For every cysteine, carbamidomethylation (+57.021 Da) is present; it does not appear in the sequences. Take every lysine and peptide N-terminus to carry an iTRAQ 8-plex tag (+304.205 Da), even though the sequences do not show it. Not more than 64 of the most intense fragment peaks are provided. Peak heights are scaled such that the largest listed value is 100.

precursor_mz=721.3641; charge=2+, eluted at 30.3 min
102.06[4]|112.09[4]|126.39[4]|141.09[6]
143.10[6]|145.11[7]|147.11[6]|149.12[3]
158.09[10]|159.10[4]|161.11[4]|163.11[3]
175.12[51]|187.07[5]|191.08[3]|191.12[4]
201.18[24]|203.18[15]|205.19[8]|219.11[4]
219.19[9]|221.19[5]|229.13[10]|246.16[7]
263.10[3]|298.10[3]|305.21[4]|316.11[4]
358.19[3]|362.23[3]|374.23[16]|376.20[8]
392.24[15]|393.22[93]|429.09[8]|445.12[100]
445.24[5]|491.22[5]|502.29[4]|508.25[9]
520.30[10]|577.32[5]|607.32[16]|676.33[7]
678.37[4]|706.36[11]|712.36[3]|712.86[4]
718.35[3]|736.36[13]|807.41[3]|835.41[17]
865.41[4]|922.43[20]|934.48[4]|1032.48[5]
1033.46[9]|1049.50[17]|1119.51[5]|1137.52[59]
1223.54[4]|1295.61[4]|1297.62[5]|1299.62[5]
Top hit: SQGEEVDFAR - confident
Mods: only the fixed ones | Theoretical neutral mass: 1440.7152 Da | Precursor mass error: -1.1 ppm | Intensity explained: 54% | Backbone bonds with an ion: 9 of 9 | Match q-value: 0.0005 | Observed mass: 1440.714 Da | Order not fixed by the main ion series: none
Interpreted peaks: y1 = 175.12 | y2 = 246.16 | y3 = 393.22 | y4 = 508.25 | y5 = 607.32 | y6 = 736.36 | y7 = 865.41 | y8 = 922.43 | b1 = 392.24 | b2 = 520.30 | b3 = 577.32 | b4 = 706.36 | b5 = 835.41 | b6 = 934.48 | b7 = 1049.50 | y1-NH3 = 158.09 | y2-NH3 = 229.13 | y3-NH3 = 376.20 | y4-NH3 = 491.22 | y6-H2O = 718.35 | y9-NH3 = 1033.46 | b2-H2O = 502.29 | b7-NH3 = 1032.48 | a4 = 678.37 | a5 = 807.41 | precursor-H2O++ = 712.36 | precursor-NH3++ = 712.86 | GE internal = 187.07 | FA-CO internal = 191.12 | FA internal = 219.11 | DF internal = 263.10 | GEE-H2O internal = 298.10 | GEE internal = 316.11 | E immonium = 102.06 | R-NH3 immonium = 112.09 | intact tag = 305.21

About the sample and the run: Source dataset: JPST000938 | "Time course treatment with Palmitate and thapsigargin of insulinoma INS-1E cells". Sample organism: Rattus rattus. Recorded for this sample: material: INS-1E insulinoma cells; strain: INS-1E. Proteins were subjected to digestion with trypsin. Instrument: LTQ Orbitrap Velos, HCD.